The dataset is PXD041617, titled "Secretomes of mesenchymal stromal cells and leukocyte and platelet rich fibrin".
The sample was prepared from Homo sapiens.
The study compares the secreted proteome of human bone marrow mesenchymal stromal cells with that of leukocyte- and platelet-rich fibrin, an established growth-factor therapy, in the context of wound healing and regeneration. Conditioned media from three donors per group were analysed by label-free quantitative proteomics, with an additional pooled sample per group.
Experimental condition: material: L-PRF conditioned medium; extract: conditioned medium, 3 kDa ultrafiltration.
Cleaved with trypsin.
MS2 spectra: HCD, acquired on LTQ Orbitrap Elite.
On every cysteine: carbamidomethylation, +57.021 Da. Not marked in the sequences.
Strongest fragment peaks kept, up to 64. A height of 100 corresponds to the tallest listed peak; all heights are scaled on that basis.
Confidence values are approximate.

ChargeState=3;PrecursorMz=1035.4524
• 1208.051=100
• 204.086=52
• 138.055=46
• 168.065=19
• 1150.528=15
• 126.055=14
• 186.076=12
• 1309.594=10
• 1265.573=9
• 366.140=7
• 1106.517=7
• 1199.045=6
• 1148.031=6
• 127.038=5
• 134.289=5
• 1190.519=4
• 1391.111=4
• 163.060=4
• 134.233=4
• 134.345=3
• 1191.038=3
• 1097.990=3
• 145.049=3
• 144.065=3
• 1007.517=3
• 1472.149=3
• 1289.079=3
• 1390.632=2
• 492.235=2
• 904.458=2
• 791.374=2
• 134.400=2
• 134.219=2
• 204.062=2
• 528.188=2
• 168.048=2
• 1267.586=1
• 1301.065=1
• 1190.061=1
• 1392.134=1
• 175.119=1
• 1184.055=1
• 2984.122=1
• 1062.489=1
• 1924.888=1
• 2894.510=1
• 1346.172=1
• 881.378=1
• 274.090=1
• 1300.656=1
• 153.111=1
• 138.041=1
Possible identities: {"YRGTAGNALMDGASQLMGEN(+892.32)R": 0.90}
Formula: C123H202N32O57S2
Precursor error: +0.7 ppm
Intensity explained: 73%
Protein's organism: Homo sapiens
Neutral mass: 3103.335 Da
Stretches of unproven order: Y1-A8, M10-D11, G12-N20
Explained peaks:
138.06,HexNAc fragment
144.07,HexNAc fragment
168.07,HexNAc-2H2O
175.12,y(1)
186.08,HexNAc-H2O
204.09,HexNAc
366.14,HexHexNAc
528.19,Hex2HexNAc
791.37,b(8)
904.46,b(9)
1062.49,y(10)
1106.52,Y0++
1150.53,b(11)
1190.52,b(12)-NH3
1208.05,Y1++
1309.59,Y2++
1390.63,Y3++